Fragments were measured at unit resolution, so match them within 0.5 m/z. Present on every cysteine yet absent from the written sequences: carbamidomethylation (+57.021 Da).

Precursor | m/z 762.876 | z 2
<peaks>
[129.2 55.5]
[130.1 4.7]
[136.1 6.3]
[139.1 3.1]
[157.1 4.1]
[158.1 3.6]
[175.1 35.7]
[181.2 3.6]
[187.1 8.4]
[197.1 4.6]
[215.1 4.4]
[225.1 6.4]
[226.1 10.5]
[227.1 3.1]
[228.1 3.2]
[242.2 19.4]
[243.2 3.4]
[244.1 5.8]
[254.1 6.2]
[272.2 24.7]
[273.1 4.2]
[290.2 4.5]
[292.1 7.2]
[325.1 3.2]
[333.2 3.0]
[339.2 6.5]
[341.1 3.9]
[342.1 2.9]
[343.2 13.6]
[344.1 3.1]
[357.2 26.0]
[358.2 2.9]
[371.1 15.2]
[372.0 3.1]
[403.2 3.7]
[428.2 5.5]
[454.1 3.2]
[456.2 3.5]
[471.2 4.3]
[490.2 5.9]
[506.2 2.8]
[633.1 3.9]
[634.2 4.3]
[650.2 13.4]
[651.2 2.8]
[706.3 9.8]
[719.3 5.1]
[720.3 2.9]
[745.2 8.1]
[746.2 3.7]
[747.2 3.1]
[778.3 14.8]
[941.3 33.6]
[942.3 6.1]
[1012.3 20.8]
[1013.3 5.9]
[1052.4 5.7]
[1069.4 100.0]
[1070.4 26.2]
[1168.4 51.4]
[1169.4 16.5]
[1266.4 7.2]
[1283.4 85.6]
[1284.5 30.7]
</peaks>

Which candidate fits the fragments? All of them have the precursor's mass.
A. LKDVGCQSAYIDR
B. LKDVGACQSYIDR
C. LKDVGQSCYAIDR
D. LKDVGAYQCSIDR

D, which is LKDVGAYQCSIDR. The number of matched b and y ions is 12 for A, 14 for B, 12 for C and 18 for D.

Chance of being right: 0.99
Interpreted peaks: 136.1 imm Y | 157.1 y1-H2O+ | 175.1 y1+ | 225.1 b2-NH3+ | 242.2 b2+ | 272.2 y2-H2O+ | 290.2 y2+ | 339.2 b3-H2O+ | 357.2 b3+ | 358.2 b3+ iso1 | 403.2 y3+ | 428.2 a4+ | 456.2 b4+ | 471.2 y7++ | 490.2 y4+ | 650.2 y5+ | 651.2 y5+ iso1 | 706.3 y12++ | 719.3 a7+ | 778.3 y6+ | 941.3 y7+ | 942.3 y7+ iso1 | 1012.3 y8+ | 1013.3 y8+ iso1 | 1052.4 y9-NH3+ | 1069.4 y9+ | 1070.4 y9+ iso1 | 1168.4 y10+ | 1169.4 y10+ iso1 | 1266.4 y11-NH3+ | 1283.4 y11+ | 1284.5 y11+ iso1